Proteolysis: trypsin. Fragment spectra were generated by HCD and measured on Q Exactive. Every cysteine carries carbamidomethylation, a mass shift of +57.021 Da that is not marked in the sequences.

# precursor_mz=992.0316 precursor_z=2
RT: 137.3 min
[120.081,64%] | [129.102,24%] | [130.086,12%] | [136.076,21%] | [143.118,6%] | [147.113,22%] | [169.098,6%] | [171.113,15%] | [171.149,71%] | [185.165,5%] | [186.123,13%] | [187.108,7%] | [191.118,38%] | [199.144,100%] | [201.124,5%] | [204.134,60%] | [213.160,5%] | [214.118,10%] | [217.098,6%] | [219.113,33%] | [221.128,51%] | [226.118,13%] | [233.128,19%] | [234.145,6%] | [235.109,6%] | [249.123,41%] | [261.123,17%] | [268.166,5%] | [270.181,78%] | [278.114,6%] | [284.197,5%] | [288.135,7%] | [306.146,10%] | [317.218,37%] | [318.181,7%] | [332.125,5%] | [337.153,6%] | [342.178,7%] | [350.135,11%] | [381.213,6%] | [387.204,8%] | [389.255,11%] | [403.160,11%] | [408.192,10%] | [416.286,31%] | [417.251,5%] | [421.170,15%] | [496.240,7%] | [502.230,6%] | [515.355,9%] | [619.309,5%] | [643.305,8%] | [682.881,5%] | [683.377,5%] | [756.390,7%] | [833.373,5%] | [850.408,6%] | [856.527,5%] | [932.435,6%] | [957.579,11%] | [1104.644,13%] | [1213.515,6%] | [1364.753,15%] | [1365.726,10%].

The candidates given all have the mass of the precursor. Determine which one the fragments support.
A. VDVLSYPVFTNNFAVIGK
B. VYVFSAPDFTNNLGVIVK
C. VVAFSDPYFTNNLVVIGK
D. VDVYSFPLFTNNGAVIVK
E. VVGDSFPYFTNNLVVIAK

Answer: C

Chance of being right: 0.99
Ion assignments:
120.081,immonium F
129.102,y1-H2O+
130.086,y1-NH3+
136.076,immonium Y
143.118,internal VA-CO
147.113,y1+
171.113,internal VA
171.149,a2+
185.165,internal LV-CO
186.123,y2-H2O+
187.108,y2-NH3+
191.118,internal AF-CO
199.144,b2+
204.134,y2+
213.160,internal LV
217.098,internal FS-H2O
219.113,internal AF
221.128,internal FT-CO
233.128,internal PY-CO
235.109,internal FS
249.123,internal FT
261.123,internal PY
270.181,b3+
288.135,internal AFS-H2O
306.146,internal AFS
317.218,y3+
318.181,internal VAF
332.125,internal FSD-H2O
342.178,internal NNL
350.135,internal FSD
389.255,a4+
408.192,internal PYF
416.286,y4+
417.251,b4+
421.170,internal AFSD
515.355,y5+
619.309,b6+
682.881,y12++
683.377,y12++ iso1
856.527,y8+
957.579,y9+
1104.644,y10+
1364.753,y12+